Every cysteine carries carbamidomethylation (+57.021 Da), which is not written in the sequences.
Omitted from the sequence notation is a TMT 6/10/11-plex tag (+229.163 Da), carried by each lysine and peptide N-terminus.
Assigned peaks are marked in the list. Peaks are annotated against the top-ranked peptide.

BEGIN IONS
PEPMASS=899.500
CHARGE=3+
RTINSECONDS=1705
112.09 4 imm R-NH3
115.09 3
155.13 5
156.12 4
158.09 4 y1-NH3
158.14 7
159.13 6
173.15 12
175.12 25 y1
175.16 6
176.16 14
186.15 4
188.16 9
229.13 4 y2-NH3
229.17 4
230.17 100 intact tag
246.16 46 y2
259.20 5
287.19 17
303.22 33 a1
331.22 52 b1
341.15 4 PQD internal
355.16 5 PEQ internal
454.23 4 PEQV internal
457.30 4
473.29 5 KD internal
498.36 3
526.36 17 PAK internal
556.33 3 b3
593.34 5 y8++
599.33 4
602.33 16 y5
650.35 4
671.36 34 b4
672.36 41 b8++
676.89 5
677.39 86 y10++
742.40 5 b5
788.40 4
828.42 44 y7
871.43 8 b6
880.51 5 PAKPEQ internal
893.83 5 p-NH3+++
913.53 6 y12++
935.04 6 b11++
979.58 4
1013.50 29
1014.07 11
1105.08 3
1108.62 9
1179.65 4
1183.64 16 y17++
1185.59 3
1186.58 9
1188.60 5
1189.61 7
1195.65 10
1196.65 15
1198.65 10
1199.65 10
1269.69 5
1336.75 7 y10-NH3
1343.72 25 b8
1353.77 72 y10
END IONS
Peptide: TPQDAEKDPAKPEQVEAR
Confidence in the match: very strong, 99%
Mods: only the fixed ones; Intensity explained: 73%; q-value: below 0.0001; Taxon: Mus musculus; Order not fixed by the main ion series: P2-Q3, K7-D8, P9-A10, P12-E13, Q14-E16

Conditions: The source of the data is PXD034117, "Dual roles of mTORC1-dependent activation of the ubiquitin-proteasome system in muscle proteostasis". This one is from Mus musculus. Sample conditions: material: skeletal muscle. Proteins were proteolysed with trypsin. MS used: Q Exactive HF.